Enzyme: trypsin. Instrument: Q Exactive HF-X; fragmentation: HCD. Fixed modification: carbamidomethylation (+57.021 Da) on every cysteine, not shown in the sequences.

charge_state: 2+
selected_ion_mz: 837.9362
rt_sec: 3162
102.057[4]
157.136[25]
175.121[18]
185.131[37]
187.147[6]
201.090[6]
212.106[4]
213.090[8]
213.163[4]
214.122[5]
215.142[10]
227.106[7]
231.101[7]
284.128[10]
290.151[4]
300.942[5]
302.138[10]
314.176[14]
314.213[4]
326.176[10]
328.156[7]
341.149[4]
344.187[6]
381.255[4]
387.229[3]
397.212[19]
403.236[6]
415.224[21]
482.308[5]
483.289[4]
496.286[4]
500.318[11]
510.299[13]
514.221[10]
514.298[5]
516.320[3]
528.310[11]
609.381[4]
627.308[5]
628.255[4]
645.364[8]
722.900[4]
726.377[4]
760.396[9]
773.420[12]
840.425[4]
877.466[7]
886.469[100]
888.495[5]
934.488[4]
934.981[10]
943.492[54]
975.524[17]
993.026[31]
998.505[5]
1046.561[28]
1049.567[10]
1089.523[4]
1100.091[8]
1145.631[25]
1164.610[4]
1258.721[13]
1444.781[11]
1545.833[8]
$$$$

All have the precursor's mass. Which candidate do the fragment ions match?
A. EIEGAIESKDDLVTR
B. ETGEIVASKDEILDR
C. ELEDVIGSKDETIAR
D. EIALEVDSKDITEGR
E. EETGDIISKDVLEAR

Selected: B, ETGEIVASKDEILDR.

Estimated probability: 0.90
Interpreted peaks: 102.057 [a(1)], 175.121 [y(1)], 213.090 [b(2)-H2O], 231.101 [b(2)], 290.151 [y(2)], 403.236 [y(3)], 516.320 [y(4)], 645.364 [y(5)], 722.900 [y(13)++], 760.396 [y(6)], 773.420 [y(14)++], 888.495 [y(7)], 975.524 [y(8)], 1046.561 [y(9)], 1145.631 [y(10)], 1258.721 [y(11)], 1444.781 [y(13)], 1545.833 [y(14)]